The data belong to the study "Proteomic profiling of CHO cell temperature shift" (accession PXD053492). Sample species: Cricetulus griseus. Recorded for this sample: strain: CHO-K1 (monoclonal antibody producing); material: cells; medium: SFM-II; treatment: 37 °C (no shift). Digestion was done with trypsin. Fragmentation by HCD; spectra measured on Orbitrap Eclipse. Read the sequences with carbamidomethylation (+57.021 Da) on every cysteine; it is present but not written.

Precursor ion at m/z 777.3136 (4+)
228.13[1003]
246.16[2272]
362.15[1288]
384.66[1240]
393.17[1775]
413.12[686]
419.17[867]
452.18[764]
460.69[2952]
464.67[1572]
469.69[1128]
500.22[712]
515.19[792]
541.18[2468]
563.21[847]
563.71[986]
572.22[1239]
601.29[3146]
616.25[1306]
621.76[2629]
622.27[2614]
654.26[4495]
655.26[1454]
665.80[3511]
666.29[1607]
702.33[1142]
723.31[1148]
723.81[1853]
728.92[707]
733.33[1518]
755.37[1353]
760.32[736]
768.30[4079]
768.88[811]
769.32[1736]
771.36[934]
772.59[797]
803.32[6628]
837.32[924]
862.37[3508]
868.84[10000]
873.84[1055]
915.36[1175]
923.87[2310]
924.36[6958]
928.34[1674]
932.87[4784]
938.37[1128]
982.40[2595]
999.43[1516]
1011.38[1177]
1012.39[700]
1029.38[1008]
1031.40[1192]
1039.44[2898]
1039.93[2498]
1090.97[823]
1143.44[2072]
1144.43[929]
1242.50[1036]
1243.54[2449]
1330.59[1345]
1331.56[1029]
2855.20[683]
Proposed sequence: CDHGAINCTNVQMCDSPFHCTPEEAR
Confidence: almost certain
Explained intensity: 73% | Bonds covered: 18 of 25 | Residues the ladder does not order: C1-H3, G4-A5, P17-F18, P22-E24, A25-R26
Peak annotations:
- y2, 246.16
- y5, 601.29
- y6, 702.33
- y7, 862.37
- y8, 999.43
- y8(2+), 500.22
- y10, 1243.54
- y10(2+), 622.27
- y11, 1330.59
- y11(2+), 665.80
- y12(2+), 723.31
- y13(2+), 803.32
- y14(2+), 868.84
- y15(2+), 932.87
- y16(2+), 982.40
- y17(2+), 1039.44
- b3, 413.12
- b5, 541.18
- b6, 654.26
- b7, 768.30
- b7(2+), 384.66
- b8, 928.34
- b8(2+), 464.67
- b9, 1029.38
- b9(2+), 515.19
- b10, 1143.44
- b10(2+), 572.22
- b11, 1242.50
- b11(2+), 621.76
- y15-18(2+), 923.87
- y15-17(2+), 924.36
- b9-18, 1011.38
- b10-18(2+), 563.21
- b10-17(2+), 563.71
- IN internal, 228.13
- y12(2+) 13C, 723.81